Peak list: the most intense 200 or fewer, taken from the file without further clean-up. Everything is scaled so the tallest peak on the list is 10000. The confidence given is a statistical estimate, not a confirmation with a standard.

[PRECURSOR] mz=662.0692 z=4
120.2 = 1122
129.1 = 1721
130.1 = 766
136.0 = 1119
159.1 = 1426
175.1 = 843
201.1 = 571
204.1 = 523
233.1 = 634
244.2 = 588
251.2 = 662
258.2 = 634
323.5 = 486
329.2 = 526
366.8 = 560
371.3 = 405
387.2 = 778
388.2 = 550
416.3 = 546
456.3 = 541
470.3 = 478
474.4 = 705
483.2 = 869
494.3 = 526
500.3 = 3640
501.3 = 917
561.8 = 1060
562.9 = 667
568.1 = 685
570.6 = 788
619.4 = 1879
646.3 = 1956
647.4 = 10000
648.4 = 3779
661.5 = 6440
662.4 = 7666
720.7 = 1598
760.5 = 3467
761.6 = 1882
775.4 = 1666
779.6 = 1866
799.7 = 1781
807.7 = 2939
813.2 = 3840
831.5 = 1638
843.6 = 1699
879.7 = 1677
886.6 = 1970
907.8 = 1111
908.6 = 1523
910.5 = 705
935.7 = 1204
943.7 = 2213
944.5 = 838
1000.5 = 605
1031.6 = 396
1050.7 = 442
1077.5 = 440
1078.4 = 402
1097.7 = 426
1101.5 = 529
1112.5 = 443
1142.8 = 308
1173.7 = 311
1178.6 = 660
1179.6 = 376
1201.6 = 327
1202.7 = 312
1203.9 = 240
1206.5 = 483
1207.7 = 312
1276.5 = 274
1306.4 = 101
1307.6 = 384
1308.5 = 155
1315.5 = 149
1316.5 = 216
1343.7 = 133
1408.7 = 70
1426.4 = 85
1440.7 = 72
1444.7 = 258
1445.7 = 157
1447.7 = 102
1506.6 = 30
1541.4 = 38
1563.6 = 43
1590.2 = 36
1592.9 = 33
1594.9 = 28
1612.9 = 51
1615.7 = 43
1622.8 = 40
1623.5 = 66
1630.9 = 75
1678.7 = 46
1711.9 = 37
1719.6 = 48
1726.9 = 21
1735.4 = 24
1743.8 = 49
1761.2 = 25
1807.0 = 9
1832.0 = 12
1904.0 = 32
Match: RTELFIAAEGIHTGQFVYC(gsh)GK
Estimated confidence: high, 85%
Elemental formula: C116H177N31O36S2 | Monoisotopic mass: 2644.2414 Da | Mass error: +2.4 ppm | Explained intensity: 53% | Bond coverage: 16 of 20 | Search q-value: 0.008 | Source protein: Large ribosomal subunit protein uL2 (RPL8, P62917) | Location: 72-92 | Organism: Homo sapiens | Precursor neutral mass: 2644.248 Da | Residues whose order the peaks leave open: R1-T2, G14-Q15, Y18-C19, G20-K21
Fragment annotation: F immonium (120.2), a1 or y1-H2O (129.1), Y immonium (136.0), y2 (204.1), b2 (258.2), b3 (387.2), b7++ (416.3), b4 (500.3), b4 isotope (501.3), a5 (619.4), b5 (647.4), b5 isotope (648.4), b13++ (720.7), b6 (760.5), b6 isotope (761.6), y4 (775.4), y11++ (779.6), y12++ (807.7), b15++ (813.2), b7 (831.5), b16++ (886.6), y14++ (907.8), y15++ (943.7), b9 (1031.6), b11 (1201.6), b11 isotope (1202.7), y8 (1206.5), y8 isotope (1207.7), y9 (1307.6), y9 isotope (1308.5), y10 (1444.7), y10 isotope (1445.7), y13 (1743.8)

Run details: The sample was obtained from Homo sapiens. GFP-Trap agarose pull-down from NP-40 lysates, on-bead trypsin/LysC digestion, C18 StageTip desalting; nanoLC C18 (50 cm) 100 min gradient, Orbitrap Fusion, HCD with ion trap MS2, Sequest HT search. Sample details: strain: HEK293T; material: cells; extract: GFP-Trap immunoprecipitate, on-bead tryptic digest. Proteolytic enzyme: trypsin. Which instrument and fragmentation? Orbitrap Fusion and HCD. Fragments were measured at unit resolution, so match them within 0.5 m/z.